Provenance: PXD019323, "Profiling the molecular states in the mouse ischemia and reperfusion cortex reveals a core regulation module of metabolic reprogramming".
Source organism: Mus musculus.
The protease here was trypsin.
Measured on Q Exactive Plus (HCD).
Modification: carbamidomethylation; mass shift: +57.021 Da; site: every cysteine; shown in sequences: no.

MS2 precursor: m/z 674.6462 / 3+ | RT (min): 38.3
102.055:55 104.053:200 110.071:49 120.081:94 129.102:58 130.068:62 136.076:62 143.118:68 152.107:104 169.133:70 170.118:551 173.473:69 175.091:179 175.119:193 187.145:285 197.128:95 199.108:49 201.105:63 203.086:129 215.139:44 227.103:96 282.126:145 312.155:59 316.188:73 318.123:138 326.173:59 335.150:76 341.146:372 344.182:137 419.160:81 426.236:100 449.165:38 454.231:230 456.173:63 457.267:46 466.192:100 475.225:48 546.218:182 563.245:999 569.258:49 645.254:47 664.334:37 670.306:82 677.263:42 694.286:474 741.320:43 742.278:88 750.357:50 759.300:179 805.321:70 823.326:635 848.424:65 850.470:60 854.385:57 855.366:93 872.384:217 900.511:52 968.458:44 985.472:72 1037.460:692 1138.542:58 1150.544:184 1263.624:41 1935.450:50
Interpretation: MATDPENIIK[+86.0368]EMPMCR, probability 0.90
Mods: hydroxyisobutyrylation on K10; Theoretical neutral mass: 2020.9090 Da; Precursor error: +3.8 ppm; Share of listed intensity explained: 72%; Neutral mass: 2020.917 Da; Order taken from the database: M1-A2, T3-D4, P5-E6
Peaks accounted for: 563.25 = y4 | 1037.46 = y7 | 823.33 = y6 | 694.29 = y5 | 341.15 = internal PEN | 454.23 = internal PENI | 872.38 = b8 | 104.05 = imm M | 175.12 = y1 | 1150.54 = y8 | 546.22 = y4-NH3 | 175.09 = a2 | 759.30 = b7 | 282.13 = y4(2+) | 318.12 = y2-NH3 | 344.18 = internal K[+86.0368]E | 203.09 = b2 | 466.19 = y3 | 227.10 = internal PE | 855.37 = b8-NH3 | 742.28 = b7-NH3 | 419.16 = b4 | 335.15 = y2 | 316.19 = internal K[+86.0368]E-CO | 985.47 = b9 | 805.32 = y6-H2O | 456.17 = internal DPEN | 326.17 = internal K[+86.0368]E-H2O | 102.06 = imm E | 199.11 = internal PE-CO | 475.23 = internal K[+86.0368]EM | 645.25 = b6 | 457.27 = internal IK[+86.0368]E | 677.26 = y5-NH3 | 1263.62 = y9 | 449.17 = y3-NH3